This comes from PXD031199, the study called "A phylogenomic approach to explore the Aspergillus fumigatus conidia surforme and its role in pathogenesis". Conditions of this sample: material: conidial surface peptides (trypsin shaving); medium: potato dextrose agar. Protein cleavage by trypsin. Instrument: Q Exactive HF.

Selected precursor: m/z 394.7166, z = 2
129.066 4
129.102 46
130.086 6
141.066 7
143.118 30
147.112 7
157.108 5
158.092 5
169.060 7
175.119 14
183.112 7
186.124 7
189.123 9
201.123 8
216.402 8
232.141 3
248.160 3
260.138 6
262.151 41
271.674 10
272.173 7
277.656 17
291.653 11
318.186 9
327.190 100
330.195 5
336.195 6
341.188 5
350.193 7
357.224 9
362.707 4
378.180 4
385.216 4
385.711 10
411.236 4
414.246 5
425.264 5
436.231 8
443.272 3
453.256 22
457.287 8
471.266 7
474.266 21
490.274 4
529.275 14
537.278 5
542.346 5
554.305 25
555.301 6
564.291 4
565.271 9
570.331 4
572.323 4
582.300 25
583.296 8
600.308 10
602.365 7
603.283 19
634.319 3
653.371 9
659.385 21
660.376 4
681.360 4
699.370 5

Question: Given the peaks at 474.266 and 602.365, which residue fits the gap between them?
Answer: Observed 128.099, residue mass 128.095, matched to lysine (K).

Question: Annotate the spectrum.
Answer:
  189.123 y2
  474.266 y4
  602.365 y5
  659.385 y6
  330.195 y6^2+
  471.266 b4
  600.308 b5
  699.370 b6
  350.193 b6^2+
  169.060 b2-H2O
  453.256 b4-H2O
  582.300 b5-H2O
  291.653 b5-H2O^2+
  681.360 b6-H2O
  341.188 b6-H2O^2+
  443.272 a4
  385.711 parent-H2O^2+
  385.216 int(REV)
  414.246 int(KRE)

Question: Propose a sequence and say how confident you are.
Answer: EGKREVA (98%)

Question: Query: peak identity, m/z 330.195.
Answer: The annotation at m/z 330.195 is y6^2+, which stands for the last 6 residues (GKREVA), charge 2+.

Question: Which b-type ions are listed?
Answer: b4, b5 and b6.